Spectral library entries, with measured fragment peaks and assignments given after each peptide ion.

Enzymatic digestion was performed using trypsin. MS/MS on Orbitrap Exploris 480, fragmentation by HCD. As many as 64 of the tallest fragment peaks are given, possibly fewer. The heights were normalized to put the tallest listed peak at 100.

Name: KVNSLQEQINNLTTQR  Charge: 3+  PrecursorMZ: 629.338
120.080   9%
129.065   20%
129.102   43%
136.075   7%
147.076   5%
159.112   10%
175.119   24% = y1
197.128   7%
200.139   7% = internal-IN-CO
212.066   7%
214.154   6% = internal-LQ-CO
228.134   10% = internal-IN
228.170   7% = b2
229.092   11% = internal-NN
240.097   17% = internal-QE-H2O
241.081   9%
242.149   7% = internal-LQ
244.166   5%
258.107   19% = internal-QE
286.151   7% = y2-NH3
303.177   9% = y2
315.165   7% = internal-NSL
335.699   8% = b6++
342.171   5%
342.217   7% = b3
369.140   6%
387.199   7% = y3-NH3
391.704   5% = b7-NH3++
400.219   10% = b7++
404.223   29% = y3
408.731   5%
411.235   5% = b4-H2O
429.243   12% = b4
443.227   8% = internal-NSLQ
464.249   7% = b8++
488.246   5% = y4-NH3
505.271   98% = y4
507.284   7%
514.332   6% = a5
524.319   11% = b5-H2O
525.305   8% = b5-NH3
542.328   34% = b5
559.355   7%
618.355   43% = y5
652.379   7% = b6-H2O
653.364   11% = b6-NH3
670.388   41% = b6
715.369   12% = y6-NH3
732.396   52% = y6
782.411   7% = b7-NH3
799.427   29% = b7
812.385   7%
816.454   11%
829.414   34% = y7-NH3
846.439   100% = y7
857.411   19%
909.485   8% = b8-H2O
910.472   12% = b8-NH3
927.483   43% = b8
942.496   13% = y8-NH3
959.525   27% = y8
970.491   6%
1040.565   9% = b9
1087.587   7% = y9
Reliability: confident

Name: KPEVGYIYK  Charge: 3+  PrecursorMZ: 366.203
110.071   2%
119.049   4%
120.080   2%
129.101   28% = y1-H2O
130.085   17% = y1-NH3
131.117   1%
136.075   100% = immonium Y
141.102   2%
143.117   2%
147.112   36% = y1
169.096   1% = b3-H2O++
175.118   3%
183.112   3%
193.096   9% = internal-GY-CO
196.120   1%
199.106   3% = internal-PE-CO
201.122   3%
205.125   2%
209.128   4% = b2-NH3
212.134   2% = y3++
213.638   2%
221.090   3% = internal-GY
226.154   14% = b2
227.101   8% = internal-PE
247.142   2% = b5-H2O++
249.158   14% = internal-YI-CO
265.154   2%
275.137   2%
277.153   6% = internal-YI
283.175   5%
292.164   7% = y2-H2O
293.150   2% = y2-NH3
293.663   1% = y4++
310.174   45% = y2
320.159   4% = internal-VGY
326.169   5% = internal-PEV
334.173   2% = internal-GYI
337.185   15% = b3-H2O
338.170   4% = b3-NH3
355.195   20% = b3
383.191   5% = internal-PEVG
389.218   1%
412.216   5%
423.258   15% = y3
426.269   2% = a4
436.255   1% = b4-H2O
454.264   8% = b4
456.290   6%
466.265   1%
483.293   3% = a5
484.291   1%
493.278   2% = b5-H2O
494.266   1%
511.284   22% = b5
518.259   2%
546.252   2% = internal-PEVGY
575.280   1%
584.381   1%
586.321   4% = y4
643.343   4% = y5
646.356   3% = a6
656.338   1% = b6-H2O
674.347   11% = b6
685.434   2%
Reliability: confident

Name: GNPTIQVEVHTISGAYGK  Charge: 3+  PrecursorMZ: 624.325
110.071   93% = immonium H
120.080   47%
127.050   97%
129.102   98% = y1-H2O
130.086   34% = y1-NH3
136.075   66% = immonium Y
147.112   57% = y1
155.045   66% = b2-NH3
159.112   54%
171.112   82% = internal-PT-CO
172.071   82% = b2
175.119   23%
181.096   60% = internal-PT-H2O
183.148   48%
186.124   22% = y2-H2O
187.143   98%
197.128   25%
199.107   89% = internal-PT
200.139   20%
201.122   22% = internal-IS
204.133   99% = y2
211.143   39%
215.138   37%
242.149   38% = internal-IQ
294.181   28%
335.134   46%
343.195   21% = internal-TIQ
353.144   21% = b4-NH3
358.209   23%
367.195   51% = y3
440.248   30% = internal-PTIQ
452.747   26%
458.253   49%
458.743   19%
464.244   25%
465.282   29%
467.238   36% = y9++
495.258   23% = y5
561.301   22%
567.303   41% = y16+++
572.342   100%
582.288   66% = y6
630.829   43% = y12++
668.356   29% = internal-PTIQVE
677.342   29%
685.855   48% = y13-H2O++
686.348   81% = y13-NH3++
694.859   41% = y13++
695.364   74% = y7
719.407   73%
729.378   33%
751.402   43% = y14++
796.418   98% = y8
801.923   32% = y15++
807.434   29%
830.424   25%
832.471   24%
915.479   21%
929.544   48%
933.475   95% = y9
943.502   28%
1032.541   36% = y10
1161.590   43% = y11
1260.657   42% = y12
Reliability: confident

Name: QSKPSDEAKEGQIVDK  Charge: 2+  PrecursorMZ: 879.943
129.102   86% = y1-H2O
147.112   10% = y1
170.092   4%
188.102   4% = a2
198.086   19% = b2-H2O
198.124   3% = internal-SK-H2O
216.096   10% = b2
216.134   11% = internal-SK
262.138   20% = y2
308.169   3%
309.154   3%
326.180   24% = b3-H2O
327.164   6% = b3-NH3
344.191   4% = b3
361.206   18% = y3
474.291   8% = y4
500.196   4% = internal-PSDEA
579.276   4% = b11++
625.293   4% = b6-H2O
626.277   8% = b6-NH3
628.294   5%
634.295   4% = b12-H2O++
643.300   4% = b6
659.366   11% = y6
676.841   4%
677.331   8%
684.325   4%
690.838   6% = b13-H2O++
699.344   6% = y13-H2O++
708.349   22% = y13++
726.869   5%
740.364   4% = b14-H2O++
763.389   3% = y14-H2O++
772.398   14% = y14++
788.409   12% = y7
797.885   9% = b15-H2O++
798.383   12% = b15-NH3++
806.885   7% = b15++
815.378   4%
815.910   4% = y15++
816.405   5% = y15++ isotope
826.356   5% = b8-NH3
843.385   3% = b8
861.934   5%
862.429   15%
870.940   48% = precursor-H2O++
871.432   100% = precursor-NH3++
916.508   9% = y8
942.415   6%
954.452   4% = b9-NH3
987.535   7% = y9
1055.479   8%
1116.590   11% = y10
1154.564   8%
1231.606   5% = y11
1268.578   4% = b12-NH3
1269.589   12%
1287.595   3%
1318.643   5% = y12
1381.661   5% = b13-NH3
1397.674   6% = y13-H2O
1398.676   8% = b13
1415.697   65% = y13
1480.720   3% = b14-NH3
Reliability: confident